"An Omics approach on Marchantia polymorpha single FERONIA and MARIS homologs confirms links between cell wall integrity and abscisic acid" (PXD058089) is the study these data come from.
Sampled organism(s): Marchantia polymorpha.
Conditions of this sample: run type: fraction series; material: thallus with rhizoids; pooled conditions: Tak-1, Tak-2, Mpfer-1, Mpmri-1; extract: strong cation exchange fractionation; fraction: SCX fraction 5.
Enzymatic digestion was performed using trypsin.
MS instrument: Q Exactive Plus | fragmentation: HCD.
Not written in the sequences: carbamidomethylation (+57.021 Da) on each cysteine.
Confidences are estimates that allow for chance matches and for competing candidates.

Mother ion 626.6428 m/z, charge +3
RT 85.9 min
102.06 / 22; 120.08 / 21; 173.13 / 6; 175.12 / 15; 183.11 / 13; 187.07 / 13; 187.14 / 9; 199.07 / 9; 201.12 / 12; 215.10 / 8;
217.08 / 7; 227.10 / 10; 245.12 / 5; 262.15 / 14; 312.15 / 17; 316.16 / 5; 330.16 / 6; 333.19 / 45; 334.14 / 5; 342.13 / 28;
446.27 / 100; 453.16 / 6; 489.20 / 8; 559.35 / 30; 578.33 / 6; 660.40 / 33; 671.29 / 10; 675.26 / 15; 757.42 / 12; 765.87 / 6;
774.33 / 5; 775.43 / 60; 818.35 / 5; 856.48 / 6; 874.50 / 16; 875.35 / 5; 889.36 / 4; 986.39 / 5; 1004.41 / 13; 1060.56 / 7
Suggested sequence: ISEPEDFGEVDTILASR (prob. 99%)
Modified residues: none
Precursor error: +0.6 ppm
Share of listed intensity explained: 92%
Protein: Chromo domain-containing protein (AXG93_1474s1010, A0A176WCS3)
Measured neutral mass: 1876.907 Da
Stretches of unproven order: I1-S2, P4-D6, G8-E9
Labelled peaks:
y4	446.27
y7	775.43
y3	333.19
y6	660.40
y5	559.35
int. PED	342.13
imm(E)	102.06
imm(F)	120.08
b3-18	312.15
y8	874.50
y1	175.12
int. PEDFGE	675.26
y2	262.15
int. GE	187.07
b2-18	183.11
b9	1004.41
y7-18	757.42
b2	201.12
b6	671.29
int. EP	227.10
int. SE-18	199.07
int. PEDF	489.20
int. VD	215.10
y10	1060.56
int. SE	217.08
a2	173.13
y14-18(2+)	765.87
b3	330.16
y2-17	245.12
b7	818.35
int. FGE	334.14